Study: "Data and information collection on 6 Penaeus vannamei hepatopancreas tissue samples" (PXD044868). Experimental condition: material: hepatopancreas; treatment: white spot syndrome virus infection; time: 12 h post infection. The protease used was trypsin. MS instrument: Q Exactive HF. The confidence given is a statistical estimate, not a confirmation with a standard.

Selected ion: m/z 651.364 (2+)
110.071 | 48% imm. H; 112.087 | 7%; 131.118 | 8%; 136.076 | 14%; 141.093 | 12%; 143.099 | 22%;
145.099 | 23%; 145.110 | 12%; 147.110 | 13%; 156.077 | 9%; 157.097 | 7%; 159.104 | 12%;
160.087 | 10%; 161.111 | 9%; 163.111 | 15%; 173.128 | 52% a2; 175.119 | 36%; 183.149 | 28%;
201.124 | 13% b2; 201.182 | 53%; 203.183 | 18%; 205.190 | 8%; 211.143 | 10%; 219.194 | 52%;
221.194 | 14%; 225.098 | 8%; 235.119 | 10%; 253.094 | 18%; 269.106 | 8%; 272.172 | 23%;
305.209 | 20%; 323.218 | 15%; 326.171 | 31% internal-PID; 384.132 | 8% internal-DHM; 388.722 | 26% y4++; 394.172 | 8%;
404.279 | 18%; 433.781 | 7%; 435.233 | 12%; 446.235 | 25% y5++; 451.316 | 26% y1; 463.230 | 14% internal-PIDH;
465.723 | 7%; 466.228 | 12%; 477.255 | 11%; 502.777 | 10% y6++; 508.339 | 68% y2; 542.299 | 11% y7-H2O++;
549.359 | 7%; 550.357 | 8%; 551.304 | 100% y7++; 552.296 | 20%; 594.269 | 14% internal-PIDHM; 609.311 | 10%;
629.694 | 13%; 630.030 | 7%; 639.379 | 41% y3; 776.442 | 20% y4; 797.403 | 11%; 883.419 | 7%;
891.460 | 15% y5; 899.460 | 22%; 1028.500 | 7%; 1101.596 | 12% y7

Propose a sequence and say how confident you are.
TVPIDHMGK(itraq8)
Estimated probability: 0.99
Could also be: n/a

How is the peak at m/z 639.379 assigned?
What appears at m/z 639.379 is y3, namely the last 3 residues (MGK), charge 1+.